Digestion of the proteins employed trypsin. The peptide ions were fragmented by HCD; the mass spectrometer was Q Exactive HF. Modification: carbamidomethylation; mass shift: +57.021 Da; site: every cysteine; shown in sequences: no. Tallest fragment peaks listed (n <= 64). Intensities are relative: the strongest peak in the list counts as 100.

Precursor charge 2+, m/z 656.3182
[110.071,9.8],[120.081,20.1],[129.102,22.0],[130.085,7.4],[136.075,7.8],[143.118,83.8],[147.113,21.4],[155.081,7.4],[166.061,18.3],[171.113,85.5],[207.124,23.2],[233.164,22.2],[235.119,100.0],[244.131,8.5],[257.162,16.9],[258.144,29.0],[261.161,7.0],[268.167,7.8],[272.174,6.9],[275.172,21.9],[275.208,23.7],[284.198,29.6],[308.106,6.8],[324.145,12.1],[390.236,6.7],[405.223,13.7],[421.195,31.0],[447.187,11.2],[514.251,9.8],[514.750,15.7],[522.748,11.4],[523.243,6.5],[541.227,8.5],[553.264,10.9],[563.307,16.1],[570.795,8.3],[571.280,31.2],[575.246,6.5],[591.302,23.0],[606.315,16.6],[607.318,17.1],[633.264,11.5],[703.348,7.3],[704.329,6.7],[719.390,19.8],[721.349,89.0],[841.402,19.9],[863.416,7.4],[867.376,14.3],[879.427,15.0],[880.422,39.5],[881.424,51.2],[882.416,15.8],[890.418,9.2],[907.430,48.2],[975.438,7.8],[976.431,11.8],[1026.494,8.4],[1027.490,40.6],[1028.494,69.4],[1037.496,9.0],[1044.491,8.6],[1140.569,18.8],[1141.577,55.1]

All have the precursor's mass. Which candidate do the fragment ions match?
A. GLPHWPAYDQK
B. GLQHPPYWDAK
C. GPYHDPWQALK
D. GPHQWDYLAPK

Answer: A
Matching the b and y ions to the spectrum gives 13 for A, 3 for B, 2 for C and 2 for D.

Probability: 90%
Annotation: immonium H = 110.071, y1-H2O = 129.102, y1-NH3 = 130.085, immonium Y = 136.075, a2 = 143.118, y1 = 147.113, b2 = 171.113, y2-H2O = 257.162, y2-NH3 = 258.144, b3 = 268.167, y2 = 275.172, b4 = 405.223, internal PAYD = 447.187, y8++ = 522.748, y4 = 553.264, a5 = 563.307, y9++ = 571.280, internal PAYDQ = 575.246, b5 = 591.302, y6-H2O = 703.348, y6-NH3 = 704.329, y6 = 721.349, y7-NH3 = 890.418, y7 = 907.430, y8-H2O = 1026.494, b9 = 1037.496, y8 = 1044.491
Apparently also in the isolation window: AVLFCLSEDKK (2+), giving y2 = 275.208, b3 = 284.198, y3 = 390.236, y6 = 719.390, y7 = 879.427